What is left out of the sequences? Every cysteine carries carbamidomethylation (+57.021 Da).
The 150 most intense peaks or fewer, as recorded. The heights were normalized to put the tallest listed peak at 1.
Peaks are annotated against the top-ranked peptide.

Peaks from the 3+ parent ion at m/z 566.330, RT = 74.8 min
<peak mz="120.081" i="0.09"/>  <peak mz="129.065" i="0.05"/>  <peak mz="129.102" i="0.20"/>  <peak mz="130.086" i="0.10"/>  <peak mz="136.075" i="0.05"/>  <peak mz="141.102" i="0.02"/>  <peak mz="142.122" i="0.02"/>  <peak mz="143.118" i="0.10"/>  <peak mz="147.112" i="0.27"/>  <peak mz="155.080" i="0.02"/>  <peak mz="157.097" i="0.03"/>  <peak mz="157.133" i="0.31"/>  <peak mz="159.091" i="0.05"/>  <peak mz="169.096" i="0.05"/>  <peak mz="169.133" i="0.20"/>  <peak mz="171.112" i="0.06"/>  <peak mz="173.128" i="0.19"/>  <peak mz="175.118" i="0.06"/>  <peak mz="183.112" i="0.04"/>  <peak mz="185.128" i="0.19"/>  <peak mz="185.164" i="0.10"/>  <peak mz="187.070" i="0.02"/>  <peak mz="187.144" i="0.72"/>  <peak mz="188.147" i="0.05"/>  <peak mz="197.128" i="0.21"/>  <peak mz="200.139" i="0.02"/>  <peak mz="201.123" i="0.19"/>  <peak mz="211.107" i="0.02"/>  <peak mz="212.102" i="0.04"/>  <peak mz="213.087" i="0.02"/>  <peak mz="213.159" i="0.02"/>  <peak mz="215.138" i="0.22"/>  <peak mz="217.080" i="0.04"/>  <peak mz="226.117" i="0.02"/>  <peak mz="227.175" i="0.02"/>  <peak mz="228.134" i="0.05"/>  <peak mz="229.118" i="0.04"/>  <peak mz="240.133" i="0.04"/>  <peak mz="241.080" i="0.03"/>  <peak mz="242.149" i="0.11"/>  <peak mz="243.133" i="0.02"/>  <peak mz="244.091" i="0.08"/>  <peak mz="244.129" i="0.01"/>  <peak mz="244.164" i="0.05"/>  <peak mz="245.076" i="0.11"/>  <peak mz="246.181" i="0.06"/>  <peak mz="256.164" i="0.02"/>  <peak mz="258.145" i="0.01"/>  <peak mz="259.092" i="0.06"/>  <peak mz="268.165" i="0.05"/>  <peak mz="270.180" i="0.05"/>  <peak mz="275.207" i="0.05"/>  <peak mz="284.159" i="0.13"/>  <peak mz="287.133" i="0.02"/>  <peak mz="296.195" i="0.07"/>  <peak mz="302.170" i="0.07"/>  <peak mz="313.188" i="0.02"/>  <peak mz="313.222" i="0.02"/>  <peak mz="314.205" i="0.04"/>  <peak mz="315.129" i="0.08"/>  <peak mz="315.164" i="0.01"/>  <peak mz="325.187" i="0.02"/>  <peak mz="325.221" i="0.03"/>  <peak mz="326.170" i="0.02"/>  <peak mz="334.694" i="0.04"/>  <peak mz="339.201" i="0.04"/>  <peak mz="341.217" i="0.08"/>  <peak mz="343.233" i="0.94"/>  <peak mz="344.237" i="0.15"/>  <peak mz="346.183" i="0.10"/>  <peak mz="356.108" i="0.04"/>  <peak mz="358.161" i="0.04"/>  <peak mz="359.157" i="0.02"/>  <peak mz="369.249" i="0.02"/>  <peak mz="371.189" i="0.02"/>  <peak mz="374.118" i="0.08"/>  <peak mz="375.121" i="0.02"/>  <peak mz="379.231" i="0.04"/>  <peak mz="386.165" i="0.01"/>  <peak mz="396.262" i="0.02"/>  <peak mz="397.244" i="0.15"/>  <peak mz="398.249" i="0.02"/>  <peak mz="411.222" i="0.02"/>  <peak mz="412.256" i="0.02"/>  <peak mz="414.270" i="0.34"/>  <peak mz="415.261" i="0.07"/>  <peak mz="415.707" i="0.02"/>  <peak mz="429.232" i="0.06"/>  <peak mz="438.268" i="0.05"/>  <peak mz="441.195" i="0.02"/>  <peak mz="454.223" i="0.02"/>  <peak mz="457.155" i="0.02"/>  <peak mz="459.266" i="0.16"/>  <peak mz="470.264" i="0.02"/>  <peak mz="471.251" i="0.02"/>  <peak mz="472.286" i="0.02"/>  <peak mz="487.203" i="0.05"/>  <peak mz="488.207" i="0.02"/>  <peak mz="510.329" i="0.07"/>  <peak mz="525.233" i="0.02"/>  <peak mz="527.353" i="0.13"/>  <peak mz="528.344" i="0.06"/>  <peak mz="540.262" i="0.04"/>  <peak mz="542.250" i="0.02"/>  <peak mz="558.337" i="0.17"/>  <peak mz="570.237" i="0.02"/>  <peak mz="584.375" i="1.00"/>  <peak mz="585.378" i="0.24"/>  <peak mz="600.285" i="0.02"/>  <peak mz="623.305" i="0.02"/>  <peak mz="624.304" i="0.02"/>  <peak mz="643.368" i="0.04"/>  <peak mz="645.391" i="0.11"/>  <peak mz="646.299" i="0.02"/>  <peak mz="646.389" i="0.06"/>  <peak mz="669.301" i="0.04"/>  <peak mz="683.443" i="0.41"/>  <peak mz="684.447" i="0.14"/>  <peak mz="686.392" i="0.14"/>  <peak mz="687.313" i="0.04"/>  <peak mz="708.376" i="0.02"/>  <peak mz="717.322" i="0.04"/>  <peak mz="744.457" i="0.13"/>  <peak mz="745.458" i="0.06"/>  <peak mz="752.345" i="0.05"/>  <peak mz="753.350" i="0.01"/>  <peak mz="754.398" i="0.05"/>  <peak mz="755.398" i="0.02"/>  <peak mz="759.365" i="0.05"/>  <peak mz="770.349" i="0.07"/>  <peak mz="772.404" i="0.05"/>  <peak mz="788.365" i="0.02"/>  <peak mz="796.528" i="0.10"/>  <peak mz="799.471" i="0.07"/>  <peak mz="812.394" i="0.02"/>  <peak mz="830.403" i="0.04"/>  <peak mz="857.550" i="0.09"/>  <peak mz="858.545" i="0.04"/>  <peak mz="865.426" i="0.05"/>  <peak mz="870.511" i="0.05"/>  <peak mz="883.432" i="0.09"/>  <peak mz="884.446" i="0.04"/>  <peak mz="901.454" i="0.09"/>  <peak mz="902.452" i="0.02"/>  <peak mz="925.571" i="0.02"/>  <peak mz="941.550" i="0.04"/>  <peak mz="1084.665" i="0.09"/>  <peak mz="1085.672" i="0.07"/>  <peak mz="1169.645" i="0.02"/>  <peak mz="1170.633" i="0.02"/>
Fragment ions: 129.102 y1-H2O+, 130.086 y1-NH3+, 141.102 int(AP-CO), 143.118 int(GL-CO), 147.112 y1+, 157.097 int(VG), 169.096 int(AP), 171.112 int(GL), 173.128 int(LS-CO), 183.112 int(LS-H2O), 185.164 int(LV-CO), 187.144 a2+, 188.147 a2+ isotope, 197.128 b2-H2O+, 201.123 int(LS), 213.159 int(LV), 215.138 b2+, 217.080 int(DE-CO), 227.175 int(LL), 229.118 int(LD), 241.080 int(EE-H2O), 242.149 int(GLA), 243.133 int(EL), 245.076 int(DE), 246.181 y2+, 259.092 int(EE), 268.165 int(APV), 270.180 int(LVG), 284.159 b3-H2O+, 296.195 int(LSL-H2O), 302.170 b3+, 314.205 int(LSL), 325.221 y3-H2O+, 339.201 int(GLAP), 341.217 int(VGLA), 343.233 y3+, 344.237 y3+ isotope, 356.108 int(DEE-H2O), 358.161 int(LDE), 374.118 int(DEE), 375.121 int(DEE) isotope, 396.262 y4-H2O+, 397.244 b4-H2O+, 398.249 b4-H2O+ isotope, 414.270 y4+, 429.232 int(SLLD), 487.203 int(LDEE), 488.207 int(LDEE) isotope, 510.329 b5-H2O+, 527.353 y5+, 528.344 b5+, 584.375 y6+, 585.378 y6+ isotope, 643.368 b6+, 683.443 y7+, 684.447 y7+ isotope, 754.398 b7-H2O+, 755.398 b7-H2O+ isotope, 772.404 b7+, 796.528 y8+, 883.432 b8-H2O+, 901.454 b8+, 902.452 b8+ isotope, 925.571 y9+, 1169.645 y11+, 1170.633 b11+
Call: TLSLLDEELVGLAPVK (prob. 99%)
Organism: Phaeodactylum tricornutum
Measured neutral mass: 1695.968 Da
Likely interfering peptide: IAATAAMEAALQVIGNR/3 at m/z 567.31, with 175.118 y1+, 185.128 b2+, 256.164 b3+, 346.183 y3+, 459.266 y4+, 558.337 y5+, 686.392 y6+, 759.365 b8+, 799.471 y7+, 830.403 b9+, 870.511 y8+, 941.550 y9+

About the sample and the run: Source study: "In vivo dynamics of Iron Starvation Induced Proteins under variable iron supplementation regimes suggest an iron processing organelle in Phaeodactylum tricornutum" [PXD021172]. The biological source of the sample is Phaeodactylum tricornutum. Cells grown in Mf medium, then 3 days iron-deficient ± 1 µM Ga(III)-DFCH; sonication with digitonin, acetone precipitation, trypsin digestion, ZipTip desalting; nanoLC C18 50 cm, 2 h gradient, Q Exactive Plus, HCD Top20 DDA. Conditions of this sample: material: cells. Digest: trypsin. The experiment used Q Exactive Plus as its mass spectrometer.